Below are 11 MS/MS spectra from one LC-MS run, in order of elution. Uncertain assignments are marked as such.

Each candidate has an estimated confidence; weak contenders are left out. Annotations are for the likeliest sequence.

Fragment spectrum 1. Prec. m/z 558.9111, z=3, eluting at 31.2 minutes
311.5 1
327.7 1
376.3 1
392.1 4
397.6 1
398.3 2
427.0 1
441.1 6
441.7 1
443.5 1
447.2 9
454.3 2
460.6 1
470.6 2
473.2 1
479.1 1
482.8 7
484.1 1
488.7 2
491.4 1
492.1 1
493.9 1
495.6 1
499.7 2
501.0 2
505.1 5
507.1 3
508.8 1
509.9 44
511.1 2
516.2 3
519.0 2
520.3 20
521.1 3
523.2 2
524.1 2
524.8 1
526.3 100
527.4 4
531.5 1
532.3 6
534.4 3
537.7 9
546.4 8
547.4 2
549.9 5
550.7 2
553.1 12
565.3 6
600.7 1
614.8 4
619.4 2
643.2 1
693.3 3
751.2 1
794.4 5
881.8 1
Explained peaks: [(447.2, "y4"), (546.4, "y5 +V"), (693.3, "y6 +M[Oxidation]"), (794.4, "y7 +T"), (454.3, "b2 +[TMT6plex]-SH"), (565.3, "b7++"), (614.8, "b8++ +V"), (392.1, "b5-H3PO4++"), (482.8, "b6-H2O++"), (516.2, "b7-H3PO4++"), (526.3, "precursor-H3PO4+++"), (553.1, "precursor-H2O+++"), (547.4, "y5 isotope")]
Putative peptide: [TMT6plex]-SHS[Phospho]METM[Oxidation]VGSQR, probability 0.90 or [TMT6plex]-S[Phospho]HSMETM[Oxidation]VGSQR, probability 0.10
The fragments leave the site open.
PTMs: a TMT 6/10/11-plex tag on the N-terminus, phosphorylation on S3 and oxidation on M7 | Mass error: +0.6 ppm | Explained intensity: 52%

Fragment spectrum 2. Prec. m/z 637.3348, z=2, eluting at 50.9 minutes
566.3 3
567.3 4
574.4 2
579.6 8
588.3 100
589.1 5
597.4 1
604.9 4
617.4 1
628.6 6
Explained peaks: [(588.3, "precursor-H3PO4++"), (628.6, "precursor-H2O++")]
Putative peptide: [TMT6plex]-RTS[Phospho]LFANR, probability 0.35 or [TMT6plex]-RT[Phospho]SLFANR, probability 0.20
The fragments leave the site open.

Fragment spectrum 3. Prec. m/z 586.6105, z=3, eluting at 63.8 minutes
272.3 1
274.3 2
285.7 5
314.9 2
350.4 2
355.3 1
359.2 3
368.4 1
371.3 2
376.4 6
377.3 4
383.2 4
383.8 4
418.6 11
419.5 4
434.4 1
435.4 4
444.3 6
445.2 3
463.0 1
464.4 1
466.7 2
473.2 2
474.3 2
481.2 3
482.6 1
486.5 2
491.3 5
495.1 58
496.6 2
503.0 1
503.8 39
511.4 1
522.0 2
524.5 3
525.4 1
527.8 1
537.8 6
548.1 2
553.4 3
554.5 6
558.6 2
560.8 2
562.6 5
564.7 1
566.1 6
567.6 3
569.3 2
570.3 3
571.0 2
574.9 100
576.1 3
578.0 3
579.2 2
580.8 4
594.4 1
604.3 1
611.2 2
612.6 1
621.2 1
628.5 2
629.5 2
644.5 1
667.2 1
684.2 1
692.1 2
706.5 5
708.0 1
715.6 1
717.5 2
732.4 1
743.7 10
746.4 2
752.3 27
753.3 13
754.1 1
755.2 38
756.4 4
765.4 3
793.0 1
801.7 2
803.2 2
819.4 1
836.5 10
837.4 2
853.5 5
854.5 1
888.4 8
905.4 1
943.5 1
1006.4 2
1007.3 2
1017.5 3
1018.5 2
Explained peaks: [(752.3, "y6"), (853.5, "y7 +T"), (578.0, "y10++ +LST"), (1006.4, "b8"), (503.8, "b8++"), (836.5, "y7-NH3"), (495.1, "b8-H2O++"), (418.6, "y7-NH3++ or y7-H2O++"), (743.7, "b12++ or b13-H3PO4++"), (753.3, "y6 isotope"), (837.4, "y7-NH3 isotope"), (854.5, "y7 isotope")]
Putative peptide: [TMT6plex]-DTASLSTTPSES[Phospho]PR, probability 0.65 or [TMT6plex]-DTASLSTTPS[Phospho]ESPR, probability 0.25
The fragments leave the site open.

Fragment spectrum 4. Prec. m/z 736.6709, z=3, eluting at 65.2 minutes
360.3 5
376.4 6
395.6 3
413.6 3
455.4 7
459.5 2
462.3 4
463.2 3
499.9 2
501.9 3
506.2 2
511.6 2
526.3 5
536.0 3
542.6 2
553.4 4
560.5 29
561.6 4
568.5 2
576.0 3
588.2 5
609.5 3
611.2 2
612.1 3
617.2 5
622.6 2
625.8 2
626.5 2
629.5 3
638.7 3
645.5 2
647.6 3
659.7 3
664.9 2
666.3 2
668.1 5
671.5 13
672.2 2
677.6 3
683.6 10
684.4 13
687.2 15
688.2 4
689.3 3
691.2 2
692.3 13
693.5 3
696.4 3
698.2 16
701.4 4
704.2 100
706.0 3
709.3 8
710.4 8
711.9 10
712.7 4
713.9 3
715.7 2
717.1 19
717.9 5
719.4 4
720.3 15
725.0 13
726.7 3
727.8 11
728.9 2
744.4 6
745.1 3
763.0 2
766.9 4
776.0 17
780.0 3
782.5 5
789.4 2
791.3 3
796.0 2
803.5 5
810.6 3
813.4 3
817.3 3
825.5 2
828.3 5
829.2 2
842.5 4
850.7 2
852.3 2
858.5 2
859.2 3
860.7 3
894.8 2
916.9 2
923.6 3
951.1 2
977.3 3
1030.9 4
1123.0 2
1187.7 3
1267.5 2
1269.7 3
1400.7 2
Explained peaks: [(376.4, "y1 +K[TMT6plex]"), (560.5, "y3 +PS"), (842.5, "y5 +DS[Phospho]"), (1400.7, "y10"), (553.4, "b2 +[TMT6plex]-RS[Phospho]"), (923.6, "b6"), (629.5, "y4-H3PO4"), (1187.7, "y9-H3PO4"), (455.4, "b2-H3PO4"), (776.0, "b12-H3PO4++"), (709.3, "y4-H2O or a4"), (704.2, "precursor-H3PO4+++"), (561.6, "y3 isotope")]
Putative peptide: [TMT6plex]-RS[Phospho]PSADQSLDDS[Phospho]PSK[TMT6plex], probability 0.95 or [TMT6plex]-RSPS[Phospho]ADQSLDDS[Phospho]PSK[TMT6plex], probability 0.05
The fragments leave the site open.
PTMs: a TMT 6/10/11-plex tag on the N-terminus, phosphorylation on S2, phosphorylation on S12 and a TMT 6/10/11-plex tag on K15 | Mass error: -0.2 ppm | Explained intensity: 33%

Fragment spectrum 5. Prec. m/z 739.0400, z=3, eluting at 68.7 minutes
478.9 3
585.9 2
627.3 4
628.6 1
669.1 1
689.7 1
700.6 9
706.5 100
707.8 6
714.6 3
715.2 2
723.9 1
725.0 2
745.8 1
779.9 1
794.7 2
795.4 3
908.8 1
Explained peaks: [(627.3, "b5"), (706.5, "precursor-H3PO4+++")]
Putative peptide: [TMT6plex]-ATGPAPGPS[Phospho]VDRETVAAPGR, probability 0.85
PTMs: a TMT 6/10/11-plex tag on the N-terminus and phosphorylation on S9 | Mass error: -0.7 ppm | Explained intensity: 72%

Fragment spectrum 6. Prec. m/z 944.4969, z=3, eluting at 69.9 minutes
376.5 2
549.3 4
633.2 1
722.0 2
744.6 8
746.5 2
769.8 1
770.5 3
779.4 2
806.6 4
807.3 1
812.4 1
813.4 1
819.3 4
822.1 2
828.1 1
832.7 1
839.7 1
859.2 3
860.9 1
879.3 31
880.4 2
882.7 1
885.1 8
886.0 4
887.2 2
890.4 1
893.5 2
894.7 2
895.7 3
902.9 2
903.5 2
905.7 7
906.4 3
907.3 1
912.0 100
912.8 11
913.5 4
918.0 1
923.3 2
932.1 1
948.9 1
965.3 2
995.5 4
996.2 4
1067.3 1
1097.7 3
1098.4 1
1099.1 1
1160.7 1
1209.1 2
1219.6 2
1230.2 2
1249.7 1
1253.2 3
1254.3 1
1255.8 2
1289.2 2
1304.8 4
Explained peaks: [(376.5, "y1 +K[TMT6plex]"), (744.6, "y5"), (1097.7, "b7-H3PO4"), (549.3, "b7-H3PO4++"), (995.5, "b13-H3PO4++"), (912.0, "precursor-H3PO4+++")]
Putative peptide: [TMT6plex]-SPGEAK[TMT6plex]S[Phospho]PAEAK[TMT6plex]S[Phospho]PAEAK[TMT6plex], probability 0.85 or [TMT6plex]-S[Phospho]PGEAK[TMT6plex]SPAEAK[TMT6plex]S[Phospho]PAEAK[TMT6plex], probability 0.10
The fragments leave the site open.
PTMs: a TMT 6/10/11-plex tag on the N-terminus, a TMT 6/10/11-plex tag on K6, phosphorylation on S7, a TMT 6/10/11-plex tag on K12, phosphorylation on S13 and a TMT 6/10/11-plex tag on K18 | Mass error: -0.1 ppm | Explained intensity: 44%

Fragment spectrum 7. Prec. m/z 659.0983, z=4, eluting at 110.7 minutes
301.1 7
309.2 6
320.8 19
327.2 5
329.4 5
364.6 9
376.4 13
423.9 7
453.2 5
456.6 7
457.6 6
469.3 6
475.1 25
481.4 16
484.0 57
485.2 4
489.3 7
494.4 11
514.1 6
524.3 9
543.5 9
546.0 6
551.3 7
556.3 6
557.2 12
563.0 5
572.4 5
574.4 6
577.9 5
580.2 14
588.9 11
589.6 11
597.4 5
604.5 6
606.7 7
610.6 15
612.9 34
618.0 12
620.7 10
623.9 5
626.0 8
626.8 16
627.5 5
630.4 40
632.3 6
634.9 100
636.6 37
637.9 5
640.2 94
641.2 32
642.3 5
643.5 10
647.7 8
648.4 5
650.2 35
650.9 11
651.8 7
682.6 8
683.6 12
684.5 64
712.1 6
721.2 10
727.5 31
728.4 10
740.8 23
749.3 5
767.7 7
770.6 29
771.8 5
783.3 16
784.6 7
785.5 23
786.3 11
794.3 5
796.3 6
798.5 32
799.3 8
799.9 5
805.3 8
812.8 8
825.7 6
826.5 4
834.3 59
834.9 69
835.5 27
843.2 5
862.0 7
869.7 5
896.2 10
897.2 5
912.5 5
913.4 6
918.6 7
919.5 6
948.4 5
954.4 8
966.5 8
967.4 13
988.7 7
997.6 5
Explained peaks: [(543.5, "y5"), (640.2, "y6 +P"), (320.8, "y6++"), (727.5, "y7 +S"), (798.5, "y8 +A"), (966.5, "y10 +PA"), (484.0, "y10++"), (618.0, "y16+++"), (783.3, "b5"), (684.5, "b8++ +NLK[TMT6plex]"), (770.6, "b10++ +GD"), (834.9, "b11++ +Q"), (912.5, "b7-H3PO4"), (785.5, "b11-H3PO4++"), (634.9, "precursor-H3PO4++++"), (641.2, "y6 isotope"), (728.4, "y7 isotope"), (799.3, "y8 isotope")]
Putative peptide: [TMT6plex]-SAS[Phospho]DINLK[TMT6plex]GDQPAASPGPTLR, probability 0.80 or [TMT6plex]-S[Phospho]ASDINLK[TMT6plex]GDQPAASPGPTLR, probability 0.15
The fragments leave the site open.

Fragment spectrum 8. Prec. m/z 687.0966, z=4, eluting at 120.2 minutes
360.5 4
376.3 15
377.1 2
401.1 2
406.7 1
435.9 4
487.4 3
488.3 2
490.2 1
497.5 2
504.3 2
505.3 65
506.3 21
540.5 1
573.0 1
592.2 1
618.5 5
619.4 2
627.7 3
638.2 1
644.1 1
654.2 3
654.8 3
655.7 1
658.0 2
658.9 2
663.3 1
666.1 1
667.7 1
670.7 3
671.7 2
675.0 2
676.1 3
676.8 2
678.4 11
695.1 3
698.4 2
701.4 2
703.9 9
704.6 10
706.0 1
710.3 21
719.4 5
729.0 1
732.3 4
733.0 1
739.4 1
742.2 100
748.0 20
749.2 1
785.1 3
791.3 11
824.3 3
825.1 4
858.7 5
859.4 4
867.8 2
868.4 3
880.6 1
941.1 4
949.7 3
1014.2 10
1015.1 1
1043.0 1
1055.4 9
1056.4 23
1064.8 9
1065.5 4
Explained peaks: [(376.3, "y1 +K[TMT6plex]"), (505.3, "y2 +E"), (618.5, "y3 +I"), (719.4, "y4 +T"), (1065.5, "b5"), (824.3, "b10++"), (867.8, "b11++ +S"), (949.7, "b12++ +Y"), (1014.2, "b13++ +E"), (1064.8, "b14++ +T"), (487.4, "y2-H2O"), (435.9, "b4-H3PO4++"), (1055.4, "b14-H2O++"), (506.3, "y2 isotope"), (619.4, "y3 isotope")]
Putative peptide: [TMT6plex]-TIK[TMT6plex]S[Phospho]PC[Carbamidomethyl]DSGYSYETIEK[TMT6plex], probability 0.65 or [TMT6plex]-TIK[TMT6plex]SPC[Carbamidomethyl]DS[Phospho]GYSYETIEK[TMT6plex], probability 0.10 or [TMT6plex]-TIK[TMT6plex]SPC[Carbamidomethyl]DSGY[Phospho]SYETIEK[TMT6plex], probability 0.10 or [TMT6plex]-TIK[TMT6plex]SPC[Carbamidomethyl]DSGYS[Phospho]YETIEK[TMT6plex], probability 0.05
The fragments leave the site open.

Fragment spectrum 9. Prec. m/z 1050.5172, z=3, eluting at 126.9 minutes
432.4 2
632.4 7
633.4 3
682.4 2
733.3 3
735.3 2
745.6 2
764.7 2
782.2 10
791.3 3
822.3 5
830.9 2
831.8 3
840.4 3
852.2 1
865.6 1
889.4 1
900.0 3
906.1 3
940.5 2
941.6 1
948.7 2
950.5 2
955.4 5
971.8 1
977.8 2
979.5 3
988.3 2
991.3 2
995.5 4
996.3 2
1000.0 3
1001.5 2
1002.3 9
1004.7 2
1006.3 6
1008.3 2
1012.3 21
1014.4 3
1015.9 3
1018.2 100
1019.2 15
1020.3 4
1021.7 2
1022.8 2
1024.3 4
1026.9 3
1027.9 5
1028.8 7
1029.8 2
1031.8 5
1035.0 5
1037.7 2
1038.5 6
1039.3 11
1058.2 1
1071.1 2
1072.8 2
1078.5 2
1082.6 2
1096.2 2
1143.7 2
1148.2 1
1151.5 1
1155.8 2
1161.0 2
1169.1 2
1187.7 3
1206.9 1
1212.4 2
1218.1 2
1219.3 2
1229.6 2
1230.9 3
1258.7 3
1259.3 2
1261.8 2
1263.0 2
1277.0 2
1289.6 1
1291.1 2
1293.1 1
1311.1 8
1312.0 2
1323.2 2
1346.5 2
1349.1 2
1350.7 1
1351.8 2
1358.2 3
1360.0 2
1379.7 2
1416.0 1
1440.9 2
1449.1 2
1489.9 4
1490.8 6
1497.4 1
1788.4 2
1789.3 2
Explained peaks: [(955.4, "y8"), (1143.7, "y10 +ST"), (1489.9, "y14"), (1311.1, "y24++"), (432.4, "b2 +[TMT6plex]-MA"), (632.4, "b10-H3PO4++"), (782.2, "b13-H3PO4++"), (1039.3, "y9-NH3 or b18-NH3++"), (1018.2, "precursor-H3PO4+++")]
Putative peptide: [TMT6plex]-MAPTPIPTRS[Phospho]PSDSSTASTPIAEQIER, probability 0.75 or [TMT6plex]-MAPTPIPT[Phospho]RSPSDSSTASTPIAEQIER, probability 0.05
The fragments leave the site open.

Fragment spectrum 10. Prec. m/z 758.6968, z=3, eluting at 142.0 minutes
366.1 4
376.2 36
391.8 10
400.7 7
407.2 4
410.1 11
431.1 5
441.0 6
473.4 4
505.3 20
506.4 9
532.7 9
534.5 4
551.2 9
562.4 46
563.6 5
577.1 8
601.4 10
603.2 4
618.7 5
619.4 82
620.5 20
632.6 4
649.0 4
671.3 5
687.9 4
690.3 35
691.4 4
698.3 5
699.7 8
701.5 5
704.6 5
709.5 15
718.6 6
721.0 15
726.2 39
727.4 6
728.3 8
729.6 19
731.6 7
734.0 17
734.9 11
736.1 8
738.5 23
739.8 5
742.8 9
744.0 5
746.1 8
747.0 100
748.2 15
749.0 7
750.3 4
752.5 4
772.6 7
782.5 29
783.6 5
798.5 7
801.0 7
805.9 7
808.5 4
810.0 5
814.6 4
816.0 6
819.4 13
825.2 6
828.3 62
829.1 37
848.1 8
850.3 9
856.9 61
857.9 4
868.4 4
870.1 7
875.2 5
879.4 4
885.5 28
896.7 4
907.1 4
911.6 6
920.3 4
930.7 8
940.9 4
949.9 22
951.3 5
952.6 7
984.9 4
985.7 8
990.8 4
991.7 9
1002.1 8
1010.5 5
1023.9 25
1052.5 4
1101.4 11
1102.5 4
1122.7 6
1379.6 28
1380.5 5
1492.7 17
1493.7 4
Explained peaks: [(376.2, "y1 +K[TMT6plex]"), (505.3, "y2 +E"), (562.4, "y3 +G"), (619.4, "y4 +G"), (782.5, "y5 +Y"), (391.8, "y5++"), (1010.5, "y7 +DL"), (1101.4, "b7"), (551.2, "b7++"), (1379.6, "b9 +YD"), (690.3, "b9++"), (1492.7, "b10 +L"), (747.0, "b10++"), (828.3, "b11++ +Y"), (856.9, "b12++ +G"), (885.5, "b13++ +G"), (949.9, "b14++ +E"), (601.4, "y4-H2O"), (819.4, "b11-H2O++"), (848.1, "b12-H2O++"), (620.5, "y4 isotope"), (783.6, "y5 isotope"), (1102.5, "b7 isotope"), (1380.5, "b9 isotope"), (1493.7, "b10 isotope")]
Putative peptide: [TMT6plex]-IQNTGDY[Phospho]YDLYGGEK[TMT6plex], probability 0.90 or [TMT6plex]-IQNT[Phospho]GDYYDLYGGEK[TMT6plex], probability 0.05
The fragments leave the site open.
PTMs: a TMT 6/10/11-plex tag on the N-terminus, phosphorylation on Y7 and a TMT 6/10/11-plex tag on K15 | Mass error: +1.2 ppm | Explained intensity: 53%

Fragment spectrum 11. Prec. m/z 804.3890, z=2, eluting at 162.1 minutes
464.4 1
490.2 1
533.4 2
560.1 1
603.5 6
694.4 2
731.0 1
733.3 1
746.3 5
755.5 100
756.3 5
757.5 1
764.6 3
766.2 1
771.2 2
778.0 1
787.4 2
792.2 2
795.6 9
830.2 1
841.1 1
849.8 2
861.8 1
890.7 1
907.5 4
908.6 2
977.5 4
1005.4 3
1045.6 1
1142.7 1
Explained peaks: [(603.5, "y5"), (1005.4, "b6"), (533.4, "b3-H3PO4"), (907.5, "b6-H3PO4"), (755.5, "precursor-H3PO4++"), (795.6, "precursor-H2O++"), (908.6, "b6-H3PO4 isotope")]
Putative peptide: [TMT6plex]-SFS[Phospho]MQDLTTIR, probability 0.85 or [TMT6plex]-S[Phospho]FSMQDLTTIR, probability 0.10
The fragments leave the site open.
PTMs: a TMT 6/10/11-plex tag on the N-terminus and phosphorylation on S3 | Mass error: +0.3 ppm | Explained intensity: 74%

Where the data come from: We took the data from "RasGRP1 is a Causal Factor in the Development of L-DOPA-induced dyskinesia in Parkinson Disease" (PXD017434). Source organism: Mus musculus. The study asks how striatal RasGRP1 contributes to L-DOPA-induced dyskinesia in a 6-hydroxydopamine lesioned mouse model of Parkinson disease. Striatum from wild type and RasGRP1 knockout mice treated with L-DOPA was analysed by TMT-labelled phosphoproteomics, with both genotypes multiplexed in each plex. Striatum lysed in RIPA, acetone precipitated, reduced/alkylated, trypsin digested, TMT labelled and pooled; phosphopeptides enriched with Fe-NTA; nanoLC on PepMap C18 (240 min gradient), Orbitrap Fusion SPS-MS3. Sample conditions: material: striatum; treatment: L-DOPA; extract: phosphopeptide enrichment (Fe-NTA). Enzyme: trypsin. For these measurements the instrument was Orbitrap Fusion and fragmentation was done by CID. Expect fragment mass errors of up to 0.5 m/z.